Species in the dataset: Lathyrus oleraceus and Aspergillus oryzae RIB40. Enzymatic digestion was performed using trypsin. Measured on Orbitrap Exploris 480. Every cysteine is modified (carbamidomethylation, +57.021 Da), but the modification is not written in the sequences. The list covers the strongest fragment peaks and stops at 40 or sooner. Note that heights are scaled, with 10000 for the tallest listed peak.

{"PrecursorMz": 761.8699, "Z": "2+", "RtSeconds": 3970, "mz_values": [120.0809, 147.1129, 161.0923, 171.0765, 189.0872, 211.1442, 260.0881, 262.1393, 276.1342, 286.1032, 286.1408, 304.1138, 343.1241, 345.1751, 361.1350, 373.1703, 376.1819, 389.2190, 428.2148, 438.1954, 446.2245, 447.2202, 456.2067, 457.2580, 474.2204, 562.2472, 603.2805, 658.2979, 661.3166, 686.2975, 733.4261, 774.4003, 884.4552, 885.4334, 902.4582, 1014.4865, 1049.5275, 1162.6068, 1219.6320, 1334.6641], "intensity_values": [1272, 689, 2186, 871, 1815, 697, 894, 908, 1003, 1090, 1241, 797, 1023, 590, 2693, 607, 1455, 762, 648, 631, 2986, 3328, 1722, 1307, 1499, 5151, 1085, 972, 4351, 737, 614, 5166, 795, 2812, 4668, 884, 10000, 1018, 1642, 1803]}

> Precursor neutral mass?
1521.725 Da [(m/z − 1.00728) × 2].

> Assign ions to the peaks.
147.1129 y1; 262.1393 y2; 376.1819 y3; 447.2202 y4; 562.2472 y5; 661.3166 y6; 774.4003 y7; 902.4582 y8; 1049.5275 y9; 1162.6068 y10; 1219.6320 y11; 1334.6641 y12; 189.0872 b2; 304.1138 b3; 361.1350 b4; 474.2204 b5; 884.4552 y8-H2O; 885.4334 y8-NH3; 171.0765 b2-H2O; 286.1032 b3-H2O; 343.1241 b4-H2O; 456.2067 b5-H2O; 603.2805 b6-H2O; 161.0923 a2; 446.2245 a5; 260.0881 internal SDG; 276.1342 internal FQ; 286.1408 internal DGL; 373.1703 internal SDGL; 389.2190 internal LFQ; 120.0809 F immonium

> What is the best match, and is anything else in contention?
1. TSDGLFQLVDANDK [99%]

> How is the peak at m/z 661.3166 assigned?
The peak at m/z 661.3166 is y6: the last 6 residues (VDANDK), charge 1+.

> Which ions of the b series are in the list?
b2, b3, b4 and b5.